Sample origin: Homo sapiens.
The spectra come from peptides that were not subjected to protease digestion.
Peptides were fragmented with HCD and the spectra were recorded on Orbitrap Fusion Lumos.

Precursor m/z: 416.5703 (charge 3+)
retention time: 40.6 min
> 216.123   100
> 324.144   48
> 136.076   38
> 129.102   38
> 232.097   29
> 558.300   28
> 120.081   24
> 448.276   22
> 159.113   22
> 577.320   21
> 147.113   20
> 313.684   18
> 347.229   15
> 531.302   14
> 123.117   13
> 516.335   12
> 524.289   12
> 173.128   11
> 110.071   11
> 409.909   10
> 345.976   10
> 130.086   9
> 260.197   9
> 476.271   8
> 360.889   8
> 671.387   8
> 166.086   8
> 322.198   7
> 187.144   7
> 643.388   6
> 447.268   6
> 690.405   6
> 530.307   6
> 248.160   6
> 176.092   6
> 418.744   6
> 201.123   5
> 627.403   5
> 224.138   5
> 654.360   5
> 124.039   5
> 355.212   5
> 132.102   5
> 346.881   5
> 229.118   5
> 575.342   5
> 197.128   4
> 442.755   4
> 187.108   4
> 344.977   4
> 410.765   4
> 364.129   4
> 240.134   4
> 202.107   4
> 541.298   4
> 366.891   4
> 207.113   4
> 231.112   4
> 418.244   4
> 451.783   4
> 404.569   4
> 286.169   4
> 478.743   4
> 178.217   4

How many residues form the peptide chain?
11 residues.

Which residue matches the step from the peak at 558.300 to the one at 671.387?
The difference is 113.087, which corresponds to leucine or isoleucine (L/I), residue mass 113.084.

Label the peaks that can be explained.
147.113 y1 +K | 260.197 y2 +L | 347.229 y3 +S | 448.276 y4 +T | 577.320 y5 +E | 690.405 y6 +L | 531.302 y9 2+ +RSQ | 187.108 b2 +SV | 558.300 b5 +RSQ | 671.387 b6 +L | 129.102 y1-H2O | 130.086 y1-NH3 | 207.113 b4-NH3 2+ | 654.360 b6-NH3 | 159.113 a2 | 530.307 a5 | 643.388 a6

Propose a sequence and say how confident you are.
#1 SVRSQLETSLK (confidence 99%)

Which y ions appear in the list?
y1, y2, y3, y4, y5, y6 and y9.

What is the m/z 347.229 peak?
Assignment for m/z 347.229: y3, i.e. the last 3 residues (SLK), charge 1+.

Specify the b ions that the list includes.
b2, b5 and b6.

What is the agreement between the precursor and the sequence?
Error +0.8 ppm vs. calculated m/z 416.5700.